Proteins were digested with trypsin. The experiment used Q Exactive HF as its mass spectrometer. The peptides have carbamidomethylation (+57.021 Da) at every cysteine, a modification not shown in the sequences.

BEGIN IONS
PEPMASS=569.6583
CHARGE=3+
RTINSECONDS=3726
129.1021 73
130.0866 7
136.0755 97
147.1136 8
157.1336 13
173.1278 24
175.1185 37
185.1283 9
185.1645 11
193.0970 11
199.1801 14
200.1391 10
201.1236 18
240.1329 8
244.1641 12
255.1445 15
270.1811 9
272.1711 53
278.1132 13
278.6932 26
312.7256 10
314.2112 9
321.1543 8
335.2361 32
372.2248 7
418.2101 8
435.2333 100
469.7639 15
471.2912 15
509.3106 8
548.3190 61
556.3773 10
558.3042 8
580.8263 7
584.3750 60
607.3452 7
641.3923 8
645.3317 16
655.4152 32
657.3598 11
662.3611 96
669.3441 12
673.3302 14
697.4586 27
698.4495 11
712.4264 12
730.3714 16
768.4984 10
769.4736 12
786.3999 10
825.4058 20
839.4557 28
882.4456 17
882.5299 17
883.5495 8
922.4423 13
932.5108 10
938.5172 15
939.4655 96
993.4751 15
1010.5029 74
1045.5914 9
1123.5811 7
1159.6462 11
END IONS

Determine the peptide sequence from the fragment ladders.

Precursor m/z 569.6583 at 3+ works out to 1705.953 Da neutral mass.

For the y series, read from the C-terminus and start from water plus a proton (19.018):
y1 175.1185: +156.1007 = R
y2 272.1711: +97.0526 = P
y3 435.2333: +163.0622 = Y
y4 548.3190: +113.0857 = L/I
y5 662.3611: +114.0421 = N
y7 882.4456: +220.0845 = maybe G + Y; order not shown
y8 939.4655: +57.0199 = G
y9 1010.5029: +71.0374 = A
y10 1123.5811: +113.0782 = L/I
Remainder from the last y ion to MH+: 583.38 = a stretch of undetermined residues

From a start of one proton (1.007), the b ions read from the N-terminal end:
b? 372.2248: +371.2175 = a stretch of undetermined residues
b? 471.2912: +99.0664 = V
b? 584.3750: +113.0838 = L/I
b? 697.4586: +113.0836 = L/I
b? 768.4984: +71.0398 = A
b? 1159.6462: +391.1478 = a stretch of undetermined residues

Partial sequence: (371.2175 Da)VLLAG(220.0845 Da)NLYPR. Mass does not tell L from I, so L stands for either.

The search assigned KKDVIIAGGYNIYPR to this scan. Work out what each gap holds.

371.2175 = KKD (calculated 371.217)
220.0845 = GY (calculated 220.085)
Total: 1705.952 Da calculated, 1705.953 Da from the precursor.

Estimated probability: 99%
Identified fragments: 175.1185 [y1] | 272.1711 [y2] | 435.2333 [y3] | 548.3190 [y4] | 662.3611 [y5] | 882.4456 [y7] | 939.4655 [y8] | 1010.5029 [y9] | 1123.5811 [y10] | 129.1021 [b2^2] | 372.2248 [b3] | 471.2912 [b4] | 584.3750 [b5] | 697.4586 [b6] | 768.4984 [b7] | 1159.6462 [b11] | 255.1445 [y2-NH3] | 418.2101 [y3-NH3] | 645.3317 [y5-NH3] | 922.4423 [y8-NH3] | 993.4751 [y9-NH3] | 556.3773 [a5] | 157.1336 [internal IA-CO] | 185.1283 [internal IA] | 278.1132 [internal YN] | 136.0755 [Imm-Y]